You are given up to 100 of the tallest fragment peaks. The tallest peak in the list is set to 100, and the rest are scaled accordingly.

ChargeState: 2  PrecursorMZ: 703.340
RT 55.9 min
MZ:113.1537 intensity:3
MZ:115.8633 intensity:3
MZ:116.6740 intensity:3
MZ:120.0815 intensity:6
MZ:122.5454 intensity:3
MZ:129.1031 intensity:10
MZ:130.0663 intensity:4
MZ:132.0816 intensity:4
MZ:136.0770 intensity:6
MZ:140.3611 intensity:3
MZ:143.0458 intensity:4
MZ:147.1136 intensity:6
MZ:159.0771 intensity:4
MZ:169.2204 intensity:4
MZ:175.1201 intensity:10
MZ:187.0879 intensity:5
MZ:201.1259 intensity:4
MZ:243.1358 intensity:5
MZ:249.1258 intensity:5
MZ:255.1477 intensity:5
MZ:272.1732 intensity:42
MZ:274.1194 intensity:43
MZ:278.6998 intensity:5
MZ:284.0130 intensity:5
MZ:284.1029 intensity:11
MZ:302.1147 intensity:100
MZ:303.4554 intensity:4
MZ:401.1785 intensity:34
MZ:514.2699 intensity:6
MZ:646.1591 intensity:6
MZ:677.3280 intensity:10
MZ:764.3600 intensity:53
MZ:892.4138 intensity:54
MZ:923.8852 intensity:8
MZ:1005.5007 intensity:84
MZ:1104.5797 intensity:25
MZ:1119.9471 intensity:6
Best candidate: DWVLQSFEEPR
Probability: 0.90
Modified residues: none | Molecular formula: C64H92N16O20 | Matched intensity: 82% | From protein: Cingulin (CGN, Q9P2M7) | Position in protein: 271-281 | Residues the ladder does not order: D1-W2, F7-E9
Interpreted peaks:
ion	m/z
immonium F	120.0815
y1	175.1201
y2-NH3	255.1477
y2	272.1732
a2	274.1194
b2-H2O	284.1029
b2	302.1147
b3	401.1785
b4	514.2699
y5	677.3280
y6	764.3600
y7	892.4138
y8	1005.5007
y9	1104.5797

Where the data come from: Origin (species): Homo sapiens. Fragmented by HCD.